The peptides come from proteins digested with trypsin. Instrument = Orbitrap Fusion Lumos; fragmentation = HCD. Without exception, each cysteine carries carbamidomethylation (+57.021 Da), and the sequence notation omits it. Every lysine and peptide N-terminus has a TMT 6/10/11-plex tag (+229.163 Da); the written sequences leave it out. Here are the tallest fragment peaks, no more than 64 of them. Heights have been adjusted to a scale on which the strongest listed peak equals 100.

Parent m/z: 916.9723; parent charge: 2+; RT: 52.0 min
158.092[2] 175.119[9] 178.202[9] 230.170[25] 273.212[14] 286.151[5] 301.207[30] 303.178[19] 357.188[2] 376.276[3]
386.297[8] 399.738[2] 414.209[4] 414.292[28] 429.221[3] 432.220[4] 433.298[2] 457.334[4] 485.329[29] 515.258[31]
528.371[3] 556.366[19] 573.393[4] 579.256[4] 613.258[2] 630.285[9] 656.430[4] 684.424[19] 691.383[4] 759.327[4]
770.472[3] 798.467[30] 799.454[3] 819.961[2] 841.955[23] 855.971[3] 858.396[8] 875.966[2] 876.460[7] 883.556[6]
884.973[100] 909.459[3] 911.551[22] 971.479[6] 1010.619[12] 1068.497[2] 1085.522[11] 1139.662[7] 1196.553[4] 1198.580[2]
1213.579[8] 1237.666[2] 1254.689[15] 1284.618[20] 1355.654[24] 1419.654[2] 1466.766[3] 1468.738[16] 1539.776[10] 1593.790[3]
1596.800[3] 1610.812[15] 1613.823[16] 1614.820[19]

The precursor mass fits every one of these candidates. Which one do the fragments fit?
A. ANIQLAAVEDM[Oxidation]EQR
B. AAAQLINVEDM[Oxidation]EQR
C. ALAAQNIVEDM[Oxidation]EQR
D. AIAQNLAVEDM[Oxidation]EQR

Option C.

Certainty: very high
Labelled peaks: 175.12 y1 | 303.18 y2 | 432.22 y3 | 579.26 y4 | 1419.65 y12 | 301.21 b1 | 414.29 b2 | 485.33 b3 | 556.37 b4 | 684.42 b5 | 798.47 b6 | 911.55 b7 | 1010.62 b8 | 1139.66 b9 | 1254.69 b10 | 158.09 y1-NH3 | 286.15 y2-NH3 | 414.21 y3-H2O | 515.26 y4-CH4SO | 759.33 y6-CH4SO | 858.40 y7-CH4SO | 971.48 y8-CH4SO | 1085.52 y9-CH4SO | 1213.58 y10-CH4SO | 630.29 y10-H2O^2 | 1284.62 y11-CH4SO | 1355.65 y12-CH4SO | 1468.74 y13-CH4SO | 1237.67 b10-NH3 | 1466.77 b12-CH4SO | 273.21 a1 | 386.30 a2 | 457.33 a3 | 528.37 a4 | 656.43 a5 | 770.47 a6 | 883.56 a7 | 884.97 precursor-CH4SO^2 | 230.17 intact tag